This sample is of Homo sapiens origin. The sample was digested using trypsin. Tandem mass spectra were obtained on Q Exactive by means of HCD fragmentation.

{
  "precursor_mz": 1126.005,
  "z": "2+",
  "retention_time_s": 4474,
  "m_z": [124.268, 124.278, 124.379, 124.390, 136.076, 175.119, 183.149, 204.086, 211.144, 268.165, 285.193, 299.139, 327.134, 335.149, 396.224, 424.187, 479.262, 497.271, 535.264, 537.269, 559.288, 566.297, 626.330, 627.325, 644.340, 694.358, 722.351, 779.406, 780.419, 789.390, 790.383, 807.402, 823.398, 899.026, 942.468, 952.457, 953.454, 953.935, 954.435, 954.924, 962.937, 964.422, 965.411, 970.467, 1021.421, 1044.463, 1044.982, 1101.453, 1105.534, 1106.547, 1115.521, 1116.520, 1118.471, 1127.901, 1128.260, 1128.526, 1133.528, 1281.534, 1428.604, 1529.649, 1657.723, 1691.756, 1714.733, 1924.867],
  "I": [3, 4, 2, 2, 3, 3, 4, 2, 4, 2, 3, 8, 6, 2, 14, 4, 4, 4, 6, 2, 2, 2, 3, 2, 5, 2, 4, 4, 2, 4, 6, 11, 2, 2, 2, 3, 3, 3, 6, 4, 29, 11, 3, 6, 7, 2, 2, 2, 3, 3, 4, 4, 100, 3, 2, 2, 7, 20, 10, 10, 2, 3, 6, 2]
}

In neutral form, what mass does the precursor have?
Subtract 1.00728 from the m/z and multiply the result by 2: 2249.995 Da.

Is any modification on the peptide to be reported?
Yes, the peptide carries carbamidomethylation on C14 and carbamidomethylation on C18.

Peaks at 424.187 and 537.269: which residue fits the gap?
The gap is 113.082, which matches leucine or isoleucine (L/I), residue mass 113.084.

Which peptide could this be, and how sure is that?
YYPLGQTFYPGPGC(+57.02)DSLC(+57.02)R (0.99)

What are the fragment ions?
175.119: y1; 335.149: y2; 535.264: y4; 1021.421: y9; 1118.471: y10; 1281.534: y11; 1428.604: y12; 1529.649: y13; 1714.733: y15; 1924.867: y17; 962.937: y17++; 1044.463: y18++; 327.134: b2; 424.187: b3; 537.269: b4; 722.351: b6; 823.398: b7; 970.467: b8; 1133.528: b9; 1101.453: y10-NH3; 953.935: y17-H2O++; 952.457: b8-H2O; 1115.521: b9-H2O; 299.139: a2; 694.358: a6; 942.468: a8; 1105.534: a9; 183.149: int(PL-CO); 211.144: int(PL); 268.165: int(PLG); 396.224: int(PLGQ); 497.271: int(PLGQT); 644.340: int(PLGQTF); 136.076: imm. Y; 953.454: b8-H2O M+1; 954.435: y17-H2O++ M+1; 1106.547: a9 M+1; 1116.520: b9-H2O M+1

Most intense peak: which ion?
Identity of m/z 1118.471: y10 - the last 10 residues (PGPGCDSLCR), charge 1+.

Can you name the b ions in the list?
b2, b3, b4, b6, b7, b8 and b9.

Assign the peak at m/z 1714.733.
Ion y15 is the peak at m/z 1714.733: the last 15 residues (GQTFYPGPGCDSLCR), charge 1+.

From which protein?
IgGFc-binding protein (FCGBP, Q9Y6R7), residues 2398 to 2416.